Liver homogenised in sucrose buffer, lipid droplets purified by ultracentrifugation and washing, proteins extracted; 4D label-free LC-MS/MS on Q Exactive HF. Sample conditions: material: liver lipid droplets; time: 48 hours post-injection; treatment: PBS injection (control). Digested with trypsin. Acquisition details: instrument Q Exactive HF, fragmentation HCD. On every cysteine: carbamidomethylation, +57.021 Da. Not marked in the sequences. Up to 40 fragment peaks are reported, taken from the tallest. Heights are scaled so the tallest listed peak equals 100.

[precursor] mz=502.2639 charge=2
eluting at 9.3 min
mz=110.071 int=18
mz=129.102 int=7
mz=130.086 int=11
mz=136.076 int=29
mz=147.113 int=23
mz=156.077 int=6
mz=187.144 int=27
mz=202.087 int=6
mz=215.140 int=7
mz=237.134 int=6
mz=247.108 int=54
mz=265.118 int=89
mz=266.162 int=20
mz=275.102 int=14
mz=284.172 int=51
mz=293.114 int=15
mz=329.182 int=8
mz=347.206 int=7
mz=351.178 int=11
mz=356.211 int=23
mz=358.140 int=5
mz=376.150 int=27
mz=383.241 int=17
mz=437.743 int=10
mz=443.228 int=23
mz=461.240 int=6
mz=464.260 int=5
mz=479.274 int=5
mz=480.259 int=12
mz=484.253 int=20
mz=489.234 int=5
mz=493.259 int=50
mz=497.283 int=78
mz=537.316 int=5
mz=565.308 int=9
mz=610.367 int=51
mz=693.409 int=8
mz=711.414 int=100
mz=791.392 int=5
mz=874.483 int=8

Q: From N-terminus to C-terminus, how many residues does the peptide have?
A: 8 residues in total.

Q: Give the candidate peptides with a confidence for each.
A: EYTINVHK 0.99

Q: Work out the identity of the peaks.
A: 711.414 y(6), 265.118 a(2), 497.283 y(4), 610.367 y(5), 284.172 y(2), 493.259 p-H2O++, 136.076 imm. Y, 187.144 TI-CO internal, 376.150 b(3)-H2O, 147.113 y(1), 356.211 y(6)++, 266.162 y(2)-H2O, 110.071 imm. H, 383.241 y(3), 293.114 b(2), 275.102 b(2)-H2O, 480.259 y(4)-NH3, 130.086 y(1)-NH3, 351.178 NVH internal, 437.743 y(7)++, 329.182 TIN internal, 874.483 y(7), 693.409 y(6)-H2O, 215.140 TI internal, 347.206 y(6)-H2O++, 129.102 y(1)-H2O, 237.134 VH internal, 489.234 b(4)-H2O, 464.260 INVH internal, 479.274 y(4)-H2O

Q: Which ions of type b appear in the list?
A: b2.

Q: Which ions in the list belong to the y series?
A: y1, y2, y3, y4, y5, y6 and y7.

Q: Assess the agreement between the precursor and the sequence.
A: We calculate m/z 502.2640, so the error is -0.2 ppm.